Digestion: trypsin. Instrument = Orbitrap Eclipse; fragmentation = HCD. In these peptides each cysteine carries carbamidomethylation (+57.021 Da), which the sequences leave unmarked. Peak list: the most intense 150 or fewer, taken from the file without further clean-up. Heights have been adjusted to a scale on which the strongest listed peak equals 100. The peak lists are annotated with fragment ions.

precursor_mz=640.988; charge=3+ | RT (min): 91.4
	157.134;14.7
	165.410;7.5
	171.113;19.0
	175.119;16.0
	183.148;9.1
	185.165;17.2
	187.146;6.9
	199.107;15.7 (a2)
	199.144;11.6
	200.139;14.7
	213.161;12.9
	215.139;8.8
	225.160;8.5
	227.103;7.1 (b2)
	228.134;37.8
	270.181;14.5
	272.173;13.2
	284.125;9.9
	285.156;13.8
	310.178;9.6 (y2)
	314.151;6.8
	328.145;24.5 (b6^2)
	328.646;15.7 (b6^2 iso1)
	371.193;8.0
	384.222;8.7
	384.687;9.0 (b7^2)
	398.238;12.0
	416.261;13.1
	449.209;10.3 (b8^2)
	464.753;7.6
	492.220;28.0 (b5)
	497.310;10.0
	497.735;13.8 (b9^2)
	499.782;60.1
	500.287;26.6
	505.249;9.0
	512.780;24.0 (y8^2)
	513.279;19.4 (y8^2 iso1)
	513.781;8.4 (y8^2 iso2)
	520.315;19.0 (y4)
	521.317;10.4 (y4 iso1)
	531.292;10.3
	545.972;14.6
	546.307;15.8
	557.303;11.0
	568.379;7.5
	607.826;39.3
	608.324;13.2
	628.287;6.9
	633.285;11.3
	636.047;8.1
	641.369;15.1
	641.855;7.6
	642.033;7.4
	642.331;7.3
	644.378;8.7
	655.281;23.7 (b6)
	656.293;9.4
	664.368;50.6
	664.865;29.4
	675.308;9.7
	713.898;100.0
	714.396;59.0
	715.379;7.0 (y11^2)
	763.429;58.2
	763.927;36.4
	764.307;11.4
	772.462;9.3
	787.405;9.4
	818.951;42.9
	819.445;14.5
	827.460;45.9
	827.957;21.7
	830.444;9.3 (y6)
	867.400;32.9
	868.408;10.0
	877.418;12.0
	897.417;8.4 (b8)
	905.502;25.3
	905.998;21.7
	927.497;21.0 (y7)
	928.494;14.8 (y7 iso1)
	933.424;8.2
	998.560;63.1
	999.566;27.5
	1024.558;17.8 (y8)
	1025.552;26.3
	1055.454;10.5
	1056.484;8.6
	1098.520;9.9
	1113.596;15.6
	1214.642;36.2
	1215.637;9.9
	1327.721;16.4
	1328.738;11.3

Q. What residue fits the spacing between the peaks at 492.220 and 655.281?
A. A gap of 163.061 fits tyrosine (Y), residue mass 163.063.

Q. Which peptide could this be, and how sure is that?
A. PEAGHYIEPPYFPLYK [0.99]

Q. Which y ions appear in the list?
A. y2, y4, y6, y7, y8 and y11.